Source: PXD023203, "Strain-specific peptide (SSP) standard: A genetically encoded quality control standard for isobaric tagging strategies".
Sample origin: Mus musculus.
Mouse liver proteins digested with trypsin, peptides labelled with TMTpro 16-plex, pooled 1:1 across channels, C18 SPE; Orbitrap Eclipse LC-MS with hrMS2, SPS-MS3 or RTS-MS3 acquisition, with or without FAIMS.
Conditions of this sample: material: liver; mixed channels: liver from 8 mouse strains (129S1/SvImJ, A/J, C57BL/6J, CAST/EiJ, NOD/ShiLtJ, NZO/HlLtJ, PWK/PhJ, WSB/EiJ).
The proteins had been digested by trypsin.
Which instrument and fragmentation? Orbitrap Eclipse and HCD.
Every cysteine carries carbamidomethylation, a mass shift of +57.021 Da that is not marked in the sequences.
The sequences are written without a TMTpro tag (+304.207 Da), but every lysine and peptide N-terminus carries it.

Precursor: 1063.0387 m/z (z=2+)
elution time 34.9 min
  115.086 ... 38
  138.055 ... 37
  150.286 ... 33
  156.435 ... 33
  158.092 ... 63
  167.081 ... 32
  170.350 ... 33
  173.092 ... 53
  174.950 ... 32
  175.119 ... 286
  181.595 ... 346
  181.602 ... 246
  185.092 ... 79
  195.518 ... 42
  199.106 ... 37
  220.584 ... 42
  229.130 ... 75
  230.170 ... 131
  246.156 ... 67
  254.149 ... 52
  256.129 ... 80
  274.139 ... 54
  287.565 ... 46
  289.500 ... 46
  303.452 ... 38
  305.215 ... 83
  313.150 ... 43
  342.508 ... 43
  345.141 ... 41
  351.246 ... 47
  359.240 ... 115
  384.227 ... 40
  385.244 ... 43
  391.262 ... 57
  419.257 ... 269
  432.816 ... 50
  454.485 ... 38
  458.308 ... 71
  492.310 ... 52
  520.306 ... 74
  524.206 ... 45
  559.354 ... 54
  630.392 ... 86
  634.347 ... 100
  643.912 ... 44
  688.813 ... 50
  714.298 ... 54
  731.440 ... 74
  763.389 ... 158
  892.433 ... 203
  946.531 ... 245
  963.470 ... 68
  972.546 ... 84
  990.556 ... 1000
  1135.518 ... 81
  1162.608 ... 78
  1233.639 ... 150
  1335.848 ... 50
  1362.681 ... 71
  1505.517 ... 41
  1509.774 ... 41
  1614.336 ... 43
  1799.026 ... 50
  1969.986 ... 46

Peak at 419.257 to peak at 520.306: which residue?
The peaks are 101.049 apart, matching threonine (T) with residue mass 101.048.

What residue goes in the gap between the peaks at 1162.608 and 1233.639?
A gap of 71.031 fits alanine (A), residue mass 71.037.

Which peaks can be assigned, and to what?
175.119 [y1 +R] | 246.156 [y2 +A] | 359.240 [y3 +L] | 458.308 [y4 +V] | 559.354 [y5 +T] | 630.392 [y6 +A] | 731.440 [y7 +T] | 990.556 [y10 +GTT] | 1162.608 [y12 +GD] | 1233.639 [y13 +A] | 1362.681 [y14 +E] | 419.257 [b1 +N] | 520.306 [b2 +T] | 634.347 [b3 +N] | 763.389 [b4 +E] | 892.433 [b5 +E] | 963.470 [b6 +A] | 1135.518 [b8 +GD] | 158.092 [y1-NH3] | 229.130 [y2-NH3] | 972.546 [y10-H2O] | 391.262 [a1] | 492.310 [a2] | 173.092 [int TA] | 256.129 [int TTA-H2O] | 274.139 [int TTA] | 345.141 [int TNE] | 385.244 [int ATVL] | 305.215 [whole tag]

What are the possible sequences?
{"NTNEEAGDGTTTATVLAR": 0.99}

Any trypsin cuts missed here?
Zero missed sites.